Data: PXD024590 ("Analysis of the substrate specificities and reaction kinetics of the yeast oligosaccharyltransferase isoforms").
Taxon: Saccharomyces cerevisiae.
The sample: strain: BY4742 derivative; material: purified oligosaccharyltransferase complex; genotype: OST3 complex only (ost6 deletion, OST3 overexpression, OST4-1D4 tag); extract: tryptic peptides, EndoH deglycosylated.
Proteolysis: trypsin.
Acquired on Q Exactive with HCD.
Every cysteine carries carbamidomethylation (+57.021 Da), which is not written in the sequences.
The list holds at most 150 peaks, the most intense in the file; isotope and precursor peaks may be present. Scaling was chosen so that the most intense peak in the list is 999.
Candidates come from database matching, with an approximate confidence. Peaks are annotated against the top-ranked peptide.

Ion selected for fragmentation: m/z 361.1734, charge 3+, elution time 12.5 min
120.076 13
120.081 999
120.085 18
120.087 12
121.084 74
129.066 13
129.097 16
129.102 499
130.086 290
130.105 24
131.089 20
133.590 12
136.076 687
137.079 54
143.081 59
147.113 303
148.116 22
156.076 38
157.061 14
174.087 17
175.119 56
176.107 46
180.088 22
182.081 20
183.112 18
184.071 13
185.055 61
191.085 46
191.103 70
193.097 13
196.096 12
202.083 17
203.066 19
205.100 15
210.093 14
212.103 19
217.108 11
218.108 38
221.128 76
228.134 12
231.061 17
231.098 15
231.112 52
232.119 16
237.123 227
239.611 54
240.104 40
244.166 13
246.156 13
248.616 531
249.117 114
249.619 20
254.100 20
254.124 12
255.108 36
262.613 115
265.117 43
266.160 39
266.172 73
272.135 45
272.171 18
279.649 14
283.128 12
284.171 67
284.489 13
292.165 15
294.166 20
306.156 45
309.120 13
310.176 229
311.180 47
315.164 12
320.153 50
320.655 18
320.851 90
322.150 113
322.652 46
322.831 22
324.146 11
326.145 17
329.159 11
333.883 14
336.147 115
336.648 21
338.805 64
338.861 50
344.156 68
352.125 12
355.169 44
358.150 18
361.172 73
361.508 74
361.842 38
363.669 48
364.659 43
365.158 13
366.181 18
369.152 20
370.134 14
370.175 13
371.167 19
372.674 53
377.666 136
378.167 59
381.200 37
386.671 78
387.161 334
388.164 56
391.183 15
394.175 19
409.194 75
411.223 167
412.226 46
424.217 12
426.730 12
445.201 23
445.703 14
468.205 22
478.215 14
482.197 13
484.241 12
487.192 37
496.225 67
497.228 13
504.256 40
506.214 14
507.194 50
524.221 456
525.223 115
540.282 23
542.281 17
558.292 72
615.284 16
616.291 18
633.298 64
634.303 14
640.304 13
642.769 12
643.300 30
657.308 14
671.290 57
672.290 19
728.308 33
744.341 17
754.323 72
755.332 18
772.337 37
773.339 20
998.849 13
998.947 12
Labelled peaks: 147.113 = y1, 310.176 = y2, 411.223 = y3, 558.292 = y4, 279.649 = y4++, 284.489 = y6+++, 322.831 = y7+++, 231.061 = b2, 387.161 = b3, 524.221 = b4, 262.613 = b4++, 671.290 = b5, 336.147 = b5++, 772.337 = b6, 386.671 = b6++, 468.205 = b7++, 129.102 = y1-H2O, 130.086 = y1-NH3, 292.165 = y2-H2O, 540.282 = y4-H2O, 369.152 = b3-H2O, 370.134 = b3-NH3, 506.214 = b4-H2O, 507.194 = b4-NH3, 254.100 = b4-NH3++, 754.323 = b6-H2O, 377.666 = b6-H2O++, 203.066 = a2, 496.225 = a4, 744.341 = a6, 355.169 = parent-H2O+++, 361.172 = parent+++, 237.123 = int TY-CO, 265.117 = int TY, 266.172 = int RH-CO, 272.135 = int DR, 294.166 = int RH, 409.194 = int DRH, 542.281 = int RHFT, 120.081 = immonium F, 136.076 = immonium Y, 121.084 = immonium F iso1, 130.105 = y1-H2O iso1, 131.089 = y1-NH3 iso1, 137.079 = immonium Y iso1, 148.116 = y1 iso1, 311.180 = y2 iso1, 336.648 = b5++ iso1, 361.508 = parent+++ iso1, 361.842 = parent+++ iso2, 378.167 = b6-H2O++ iso1, 388.164 = b3 iso1, 412.226 = y3 iso1, 497.228 = a4 iso1, 525.223 = b4 iso1, 672.290 = b5 iso1, 755.332 = b6-H2O iso1, 773.339 = b6 iso1
Call: DDRHFTYK (confidence 99%)
Mods: none
Chemical formula: C48H68N14O15
Precursor error: -0.4 ppm
Explained intensity: 67%
Protein's organism: Saccharomyces cerevisiae
Measured neutral mass: 1080.498 Da
Order taken from the database: none